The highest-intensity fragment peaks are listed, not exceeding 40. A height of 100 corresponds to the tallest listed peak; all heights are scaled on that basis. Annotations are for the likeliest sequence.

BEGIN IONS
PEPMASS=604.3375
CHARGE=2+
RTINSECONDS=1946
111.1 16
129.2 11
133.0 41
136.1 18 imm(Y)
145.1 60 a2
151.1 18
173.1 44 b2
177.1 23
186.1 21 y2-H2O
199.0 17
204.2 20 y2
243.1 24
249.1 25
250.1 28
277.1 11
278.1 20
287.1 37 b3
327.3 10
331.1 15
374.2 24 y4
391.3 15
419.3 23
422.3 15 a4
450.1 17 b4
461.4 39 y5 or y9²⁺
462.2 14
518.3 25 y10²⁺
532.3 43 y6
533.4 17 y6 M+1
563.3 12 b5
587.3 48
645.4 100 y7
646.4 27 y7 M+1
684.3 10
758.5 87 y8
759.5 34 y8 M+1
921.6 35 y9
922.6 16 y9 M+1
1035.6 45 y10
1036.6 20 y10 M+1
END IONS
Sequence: TANYLIASGLGK (near certain)
Monoisotopic mass: 1206.6608 Da; Precursor error: -0.3 ppm; Protein match: AMP-dependent synthetase and ligase (Ccel_1469, B8I1Z7); Protein's organism: Ruminiclostridium cellulolyticum; Observed mass: 1206.660 Da; Order not shown by the fragments: T1-A2, A7-S8, G9-L10, G11-K12

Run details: Conditions of this sample: organism: Ruminiclostridium cellulolyticum + Desulfovibrio vulgaris + Methanospirillum hungatei + Methanosaeta concilii; strain: H10 + Hildenborough + JF-1 + GP6; material: cells (quad-culture cell pellet); medium: modified VM medium with 10 g/L cellulose. Enzyme: trypsin. Run on LTQ Orbitrap Elite, fragmented with HCD. Low-resolution MS/MS; allow 0.5 m/z on fragment masses.